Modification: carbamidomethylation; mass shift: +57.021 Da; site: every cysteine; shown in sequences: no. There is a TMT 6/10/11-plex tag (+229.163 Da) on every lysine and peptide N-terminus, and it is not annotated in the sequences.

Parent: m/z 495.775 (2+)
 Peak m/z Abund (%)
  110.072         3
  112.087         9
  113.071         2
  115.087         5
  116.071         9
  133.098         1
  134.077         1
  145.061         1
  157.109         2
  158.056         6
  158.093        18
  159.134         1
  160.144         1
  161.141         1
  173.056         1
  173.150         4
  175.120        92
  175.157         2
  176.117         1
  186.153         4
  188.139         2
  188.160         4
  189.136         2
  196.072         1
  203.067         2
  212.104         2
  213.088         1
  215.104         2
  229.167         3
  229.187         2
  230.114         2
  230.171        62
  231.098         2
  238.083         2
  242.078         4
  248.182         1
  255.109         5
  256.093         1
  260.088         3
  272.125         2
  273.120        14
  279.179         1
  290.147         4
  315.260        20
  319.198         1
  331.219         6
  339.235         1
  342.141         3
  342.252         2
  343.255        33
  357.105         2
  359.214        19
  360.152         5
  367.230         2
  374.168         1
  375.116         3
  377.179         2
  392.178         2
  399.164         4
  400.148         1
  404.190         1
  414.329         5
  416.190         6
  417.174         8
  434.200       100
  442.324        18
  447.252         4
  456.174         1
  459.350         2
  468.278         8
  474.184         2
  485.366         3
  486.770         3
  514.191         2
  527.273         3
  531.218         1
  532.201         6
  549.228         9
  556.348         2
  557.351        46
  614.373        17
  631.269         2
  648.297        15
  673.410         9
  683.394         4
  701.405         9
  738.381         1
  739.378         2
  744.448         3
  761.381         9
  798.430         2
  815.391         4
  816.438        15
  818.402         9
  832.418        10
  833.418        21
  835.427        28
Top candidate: LVN(+0.98)GSN(+0.98)R
How sure: high
Alternatives: -
Modifications: deamidation on N3 and deamidation on N6 | Theoretical neutral mass: 989.5345 Da | Cleavages seen: 6 of 6 | Organism: Mus musculus | Stretches of unproven order: none
Fragment ions:
- 112.087: immonium R-NH3
- 145.061: internal GS
- 157.109: y1-H2O
- 158.093: y1-NH3
- 173.056: internal N(+0.98)G
- 175.120: y1
- 203.067: internal SN(+0.98)
- 215.104: internal VN(+0.98)
- 230.171: tag ion
- 242.078: internal N(+0.98)GS-H2O
- 260.088: internal N(+0.98)GS
- 272.125: internal VN(+0.98)G
- 273.120: y2-NH3
- 290.147: y2
- 315.260: a1
- 343.255: b1
- 360.152: y3-NH3
- 375.116: internal N(+0.98)GSN(+0.98)
- 377.179: y3
- 414.329: a2
- 416.190: y4-H2O
- 417.174: y4-NH3
- 434.200: y4
- 442.324: b2
- 486.770: p-H2O++
- 531.218: y5-H2O
- 532.201: y5-NH3
- 549.228: y5
- 557.351: b3
- 614.373: b4
- 631.269: y6-NH3
- 648.297: y6
- 673.410: a5
- 683.394: b5-H2O
- 701.405: b5
- 816.438: b6

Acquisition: Organism: Mus musculus. The sample: strain: C57BL/6J; material: pancreatic islets.